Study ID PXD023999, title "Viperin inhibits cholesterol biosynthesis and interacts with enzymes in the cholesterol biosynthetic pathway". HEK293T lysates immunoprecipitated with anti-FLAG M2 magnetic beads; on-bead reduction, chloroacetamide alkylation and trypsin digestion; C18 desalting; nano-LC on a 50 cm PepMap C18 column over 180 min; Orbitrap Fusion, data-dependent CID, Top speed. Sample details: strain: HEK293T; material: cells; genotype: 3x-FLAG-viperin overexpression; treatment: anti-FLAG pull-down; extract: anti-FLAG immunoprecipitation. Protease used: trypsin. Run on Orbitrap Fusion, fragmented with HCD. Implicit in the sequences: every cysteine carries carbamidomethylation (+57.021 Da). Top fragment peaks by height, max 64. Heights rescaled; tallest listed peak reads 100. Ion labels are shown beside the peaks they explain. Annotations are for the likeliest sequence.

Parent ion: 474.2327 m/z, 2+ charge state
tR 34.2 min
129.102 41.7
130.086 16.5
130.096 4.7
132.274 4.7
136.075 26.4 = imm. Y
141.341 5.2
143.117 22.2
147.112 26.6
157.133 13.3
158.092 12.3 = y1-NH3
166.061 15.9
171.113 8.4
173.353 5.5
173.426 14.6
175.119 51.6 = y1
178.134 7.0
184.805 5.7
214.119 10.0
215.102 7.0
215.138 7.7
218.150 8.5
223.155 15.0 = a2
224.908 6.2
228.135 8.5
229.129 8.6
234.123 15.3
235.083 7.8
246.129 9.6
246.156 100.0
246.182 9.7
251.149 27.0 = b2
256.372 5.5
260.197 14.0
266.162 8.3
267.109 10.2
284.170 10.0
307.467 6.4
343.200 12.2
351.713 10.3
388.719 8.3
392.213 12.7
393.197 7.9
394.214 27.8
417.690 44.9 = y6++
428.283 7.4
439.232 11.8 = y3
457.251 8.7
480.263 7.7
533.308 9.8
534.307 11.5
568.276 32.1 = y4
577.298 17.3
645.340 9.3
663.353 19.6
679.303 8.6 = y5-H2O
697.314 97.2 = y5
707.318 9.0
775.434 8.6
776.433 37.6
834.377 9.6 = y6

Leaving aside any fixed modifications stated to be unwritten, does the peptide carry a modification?
Negative.

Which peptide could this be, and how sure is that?
LHEEYTR
Conf.: secure